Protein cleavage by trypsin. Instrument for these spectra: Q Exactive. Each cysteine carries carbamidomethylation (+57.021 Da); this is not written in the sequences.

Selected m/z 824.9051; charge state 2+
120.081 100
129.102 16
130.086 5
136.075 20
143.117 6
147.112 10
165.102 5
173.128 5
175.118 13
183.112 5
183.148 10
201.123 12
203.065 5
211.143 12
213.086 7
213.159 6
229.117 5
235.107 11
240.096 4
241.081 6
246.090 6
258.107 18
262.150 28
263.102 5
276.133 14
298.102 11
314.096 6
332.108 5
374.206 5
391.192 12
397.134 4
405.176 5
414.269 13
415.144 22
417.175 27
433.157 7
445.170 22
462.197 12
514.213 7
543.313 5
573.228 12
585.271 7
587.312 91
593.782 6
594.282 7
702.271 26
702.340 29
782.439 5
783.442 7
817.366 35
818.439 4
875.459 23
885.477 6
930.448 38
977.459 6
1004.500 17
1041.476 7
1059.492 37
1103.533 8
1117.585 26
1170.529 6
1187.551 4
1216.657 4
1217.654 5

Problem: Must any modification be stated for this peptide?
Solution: The answer is no.

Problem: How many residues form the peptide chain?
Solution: A total of 15 residues.

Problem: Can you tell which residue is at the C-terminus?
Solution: Lysine, K.

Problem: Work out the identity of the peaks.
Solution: immonium F 120.08, y(10) 1117.59, y(8) 875.46, b(4)-H2O 415.14, y(9) 1004.50, y(1)-H2O 129.10, y(4) 414.27, int(EGFQ) 462.20, y(1) 147.11, b(5)-H2O 514.21, b(4) 433.16, b(3)-H2O 314.10, y(5) 543.31, b(3) 332.11, y(1)-NH3 130.09, y(11) iso1 1217.65, b(2) 203.07, int(FQE) 405.18, y(11) 1216.66, y(7) 818.44

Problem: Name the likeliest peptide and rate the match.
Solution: DSETVLEGFQEGPLK
Conf.: confident, 99%
Alternatives: none close

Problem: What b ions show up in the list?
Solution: b2, b3 and b4.

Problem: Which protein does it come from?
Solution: Phosphatidylinositol 4,5-bisphosphate 5-phosphatase A (INPP5J, A0A671UWM9), residues 257 to 271.

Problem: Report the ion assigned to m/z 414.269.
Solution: m/z 414.269 is identified as y(4), representing the last 4 residues (GPLK), charge 1+.